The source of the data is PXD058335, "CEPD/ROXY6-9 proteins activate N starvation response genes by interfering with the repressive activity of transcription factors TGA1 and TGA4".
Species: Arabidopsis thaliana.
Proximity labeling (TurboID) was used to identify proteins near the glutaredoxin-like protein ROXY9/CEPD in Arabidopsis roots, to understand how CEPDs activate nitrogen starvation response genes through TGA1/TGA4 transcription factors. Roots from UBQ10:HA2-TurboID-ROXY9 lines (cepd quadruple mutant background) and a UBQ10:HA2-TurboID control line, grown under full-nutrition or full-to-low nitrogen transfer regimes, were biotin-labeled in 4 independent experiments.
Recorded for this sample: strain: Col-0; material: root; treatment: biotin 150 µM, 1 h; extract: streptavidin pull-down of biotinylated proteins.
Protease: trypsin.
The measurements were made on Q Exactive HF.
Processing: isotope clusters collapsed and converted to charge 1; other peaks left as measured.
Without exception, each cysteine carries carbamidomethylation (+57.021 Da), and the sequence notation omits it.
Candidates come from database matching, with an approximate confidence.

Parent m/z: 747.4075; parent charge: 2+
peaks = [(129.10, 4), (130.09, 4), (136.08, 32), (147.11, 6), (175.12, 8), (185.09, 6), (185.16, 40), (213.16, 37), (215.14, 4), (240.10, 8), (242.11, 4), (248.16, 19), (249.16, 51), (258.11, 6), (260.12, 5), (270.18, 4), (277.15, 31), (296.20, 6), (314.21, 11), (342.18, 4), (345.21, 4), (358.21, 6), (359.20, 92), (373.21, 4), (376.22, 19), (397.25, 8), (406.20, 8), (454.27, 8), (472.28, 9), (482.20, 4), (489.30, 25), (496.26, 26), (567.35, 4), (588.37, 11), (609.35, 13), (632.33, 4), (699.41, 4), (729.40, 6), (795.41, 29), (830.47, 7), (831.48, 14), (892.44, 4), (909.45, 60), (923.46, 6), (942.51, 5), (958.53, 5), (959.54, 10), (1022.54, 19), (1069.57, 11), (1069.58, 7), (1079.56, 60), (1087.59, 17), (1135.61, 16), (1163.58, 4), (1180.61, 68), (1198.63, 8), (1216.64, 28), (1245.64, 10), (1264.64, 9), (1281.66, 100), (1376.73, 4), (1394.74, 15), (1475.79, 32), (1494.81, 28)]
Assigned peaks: y1 175.12; y3 359.20; y4 496.26; y5 609.35; y7 795.41; y8 909.45; y9 1022.54; y10 1079.56; y11 1180.61; y12 1281.66; y13 1394.74; b2 213.16; b3 314.21; b5 472.28; b7 699.41; b11 1135.61; y3-NH3 342.18; y8-NH3 892.44; y11-NH3 1163.58; y12-NH3 1264.64; y12-H2O++ 632.33; y13-H2O 1376.73; b3-H2O 296.20; b4-H2O 397.25; b5-H2O 454.27; b6-H2O 567.35; a2 185.16; PS internal 185.09; LT internal 215.14; TTG-H2O internal 242.11; TTG internal 260.12; LTTG internal 373.21
Proposed peptides:
* VLTTGINGELHPSR (0.99)
Modifications: none; Monoisotopic mass: 1492.7998 Da; Precursor error: +0.4 ppm; Explained intensity: 61%; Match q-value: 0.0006; Precursor neutral mass: 1492.800 Da; Order not fixed by the main ion series: G8-E9, P12-S13